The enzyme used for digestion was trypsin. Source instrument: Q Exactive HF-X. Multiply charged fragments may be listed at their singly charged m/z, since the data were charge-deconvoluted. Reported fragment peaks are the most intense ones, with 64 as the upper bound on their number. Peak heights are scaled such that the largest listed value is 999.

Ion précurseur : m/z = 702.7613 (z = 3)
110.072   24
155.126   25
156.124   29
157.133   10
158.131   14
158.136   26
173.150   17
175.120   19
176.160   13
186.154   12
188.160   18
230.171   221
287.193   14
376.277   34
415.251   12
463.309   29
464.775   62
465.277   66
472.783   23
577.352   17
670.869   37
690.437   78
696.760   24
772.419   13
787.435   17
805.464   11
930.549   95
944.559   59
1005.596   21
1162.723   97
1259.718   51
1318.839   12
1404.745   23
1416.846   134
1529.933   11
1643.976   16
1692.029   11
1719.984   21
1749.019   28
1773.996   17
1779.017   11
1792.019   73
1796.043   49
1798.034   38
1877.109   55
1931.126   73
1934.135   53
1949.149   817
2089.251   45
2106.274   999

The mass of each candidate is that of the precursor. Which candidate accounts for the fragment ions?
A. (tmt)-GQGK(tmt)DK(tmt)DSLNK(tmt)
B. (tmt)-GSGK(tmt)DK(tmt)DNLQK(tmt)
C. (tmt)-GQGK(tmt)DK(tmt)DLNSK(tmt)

Answer: C
Matched b and y ions per candidate: 10 for A, 2 for B and 14 for C.

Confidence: near certain
Peak assignments: 230.17 (whole tag); 287.19 (b1); 376.28 (y1); 415.25 (b2); 463.31 (y2); 472.78 (b5++); 577.35 (y3); 690.44 (y4); 696.76 (prec-H2O+++); 805.46 (y5); 944.56 (b5); 1162.72 (y6); 1416.85 (b7); 1529.93 (b8); 1643.98 (b9); 1692.03 (y9); 2106.27 (prec)